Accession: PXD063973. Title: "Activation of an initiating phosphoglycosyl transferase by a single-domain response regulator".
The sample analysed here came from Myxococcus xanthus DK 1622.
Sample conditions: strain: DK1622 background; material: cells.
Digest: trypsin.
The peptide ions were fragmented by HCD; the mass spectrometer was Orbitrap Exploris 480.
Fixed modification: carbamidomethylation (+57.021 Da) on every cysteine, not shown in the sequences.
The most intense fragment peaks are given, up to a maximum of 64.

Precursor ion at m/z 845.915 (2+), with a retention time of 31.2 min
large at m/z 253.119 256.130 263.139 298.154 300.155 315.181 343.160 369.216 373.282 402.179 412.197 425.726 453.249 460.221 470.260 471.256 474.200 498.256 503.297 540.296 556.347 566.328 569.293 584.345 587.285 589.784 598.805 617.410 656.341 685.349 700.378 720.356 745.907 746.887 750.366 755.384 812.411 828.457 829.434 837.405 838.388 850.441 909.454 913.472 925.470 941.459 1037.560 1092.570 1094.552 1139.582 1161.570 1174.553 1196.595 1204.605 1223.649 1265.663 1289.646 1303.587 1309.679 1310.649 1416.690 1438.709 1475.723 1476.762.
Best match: SQWKPQWPTGLEAY, secure
Theoretical neutral mass: 1689.8151 Da | Intensity explained: 37% | Measured neutral mass: 1689.815 Da
Peak annotations:
253.119 y2 +AY
750.366 y7
1161.570 y10 +PQW
1289.646 y11 +K
1475.723 y12 +W
402.179 b3 +SQW
755.384 b6 +KPQ
941.459 b7 +W
1139.582 b9 +PT
1196.595 b10 +G
598.805 b10^2
1309.679 b11 +L
1438.709 b12 +E
589.784 b10-H2O^2
913.472 a7
837.405 precursor-NH3^2
256.130 PTG internal
300.155 GLE internal
369.216 PTGL internal
412.197 PQW internal
498.256 PTGLE internal
540.296 QWKP internal
569.293 PTGLEA internal